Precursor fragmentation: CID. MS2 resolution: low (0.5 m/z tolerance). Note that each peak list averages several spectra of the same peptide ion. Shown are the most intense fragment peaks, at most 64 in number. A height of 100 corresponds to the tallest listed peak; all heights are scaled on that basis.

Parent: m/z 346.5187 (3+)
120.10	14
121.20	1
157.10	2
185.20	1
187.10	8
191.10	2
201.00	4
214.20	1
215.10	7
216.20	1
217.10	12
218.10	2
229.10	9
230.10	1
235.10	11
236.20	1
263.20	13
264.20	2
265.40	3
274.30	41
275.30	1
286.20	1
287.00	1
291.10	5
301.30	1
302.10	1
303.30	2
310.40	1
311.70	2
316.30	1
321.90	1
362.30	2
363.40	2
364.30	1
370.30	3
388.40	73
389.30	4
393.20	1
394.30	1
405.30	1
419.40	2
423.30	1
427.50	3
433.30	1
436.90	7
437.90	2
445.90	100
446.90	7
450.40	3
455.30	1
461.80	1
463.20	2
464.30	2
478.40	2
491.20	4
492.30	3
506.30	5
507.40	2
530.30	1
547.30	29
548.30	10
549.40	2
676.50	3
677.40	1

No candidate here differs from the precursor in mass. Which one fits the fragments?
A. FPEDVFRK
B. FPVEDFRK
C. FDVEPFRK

C
Matched b and y ions by option: 5 for A, 3 for B and 10 for C.

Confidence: 0.99
Annotation:
120.10,imm. F
235.10,a2
263.20,b2
274.30,y4^2
388.40,y6^2
436.90,y7-H2O^2
445.90,y7^2
450.40,y3
491.20,b4
547.30,y4
548.30,y4+i
676.50,y5
677.40,y5+i